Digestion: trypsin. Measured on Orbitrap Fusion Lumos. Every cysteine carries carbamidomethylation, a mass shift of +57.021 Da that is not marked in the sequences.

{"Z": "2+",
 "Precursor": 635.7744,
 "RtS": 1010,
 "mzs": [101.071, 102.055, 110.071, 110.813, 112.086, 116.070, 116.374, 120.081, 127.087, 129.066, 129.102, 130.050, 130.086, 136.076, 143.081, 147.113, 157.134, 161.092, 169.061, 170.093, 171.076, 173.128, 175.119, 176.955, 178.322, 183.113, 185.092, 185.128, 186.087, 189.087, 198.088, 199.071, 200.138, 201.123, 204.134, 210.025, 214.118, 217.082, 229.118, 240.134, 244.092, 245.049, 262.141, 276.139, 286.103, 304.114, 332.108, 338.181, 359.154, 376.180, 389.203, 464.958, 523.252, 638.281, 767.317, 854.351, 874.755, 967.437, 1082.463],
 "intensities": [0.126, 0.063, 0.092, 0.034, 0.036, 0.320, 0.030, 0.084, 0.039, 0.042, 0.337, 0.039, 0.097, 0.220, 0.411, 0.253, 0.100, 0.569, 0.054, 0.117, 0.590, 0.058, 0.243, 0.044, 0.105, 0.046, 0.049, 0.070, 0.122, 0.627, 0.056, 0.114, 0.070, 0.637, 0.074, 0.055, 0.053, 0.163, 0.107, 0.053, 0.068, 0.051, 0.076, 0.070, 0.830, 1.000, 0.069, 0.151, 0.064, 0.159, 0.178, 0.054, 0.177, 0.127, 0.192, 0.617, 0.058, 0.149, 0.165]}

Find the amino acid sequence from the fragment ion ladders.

Precursor at m/z 635.7744 and 2+, hence neutral mass 1269.534 Da.

y ions in order from the C-terminus, measured from water plus a proton (19.018):
y1 147.113: +128.095 = K
y2 262.141: +115.028 = D
y3 376.180: +114.039 = N
y4 523.252: +147.072 = F
y5 638.281: +115.029 = D
y6 767.317: +129.036 = E
y7 854.351: +87.034 = S
y8 967.437: +113.086 = L/I
y9 1082.463: +115.026 = D
Remainder from the last y ion to MH+: 188.08 = a gap that may be G + M, or S + T (this step gives no order)

b series, reading in from the N-terminus, initial value a proton (1.007):
b2 189.087: +188.080 = a gap that may be G + M, or S + T (this step gives no order)
b3 304.114: +115.027 = D

Reading, N- to C-terminus: (188.080 Da)DLSEDFNDK (unresolved stretches are given as masses). Leu and Ile weigh the same, so both are written L.

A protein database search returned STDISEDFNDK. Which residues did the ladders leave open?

- ST: calculated 188.080, observed 188.080
The whole peptide comes to 1269.536 Da, against 1269.534 measured.

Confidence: 0.99
Ion assignments: 147.113 is y1 | 262.141 is y2 | 376.180 is y3 | 523.252 is y4 | 638.281 is y5 | 767.317 is y6 | 854.351 is y7 | 967.437 is y8 | 1082.463 is y9 | 189.087 is b2 | 304.114 is b3 | 129.102 is y1-H2O | 130.086 is y1-NH3 | 359.154 is y3-NH3 | 171.076 is b2-H2O | 286.103 is b3-H2O | 161.092 is a2 | 173.128 is internal IS-CO | 183.113 is internal IS-H2O | 199.071 is internal TD-H2O | 201.123 is internal IS | 217.082 is internal TD | 229.118 is internal DI | 332.108 is internal SED | 102.055 is immonium E | 120.081 is immonium F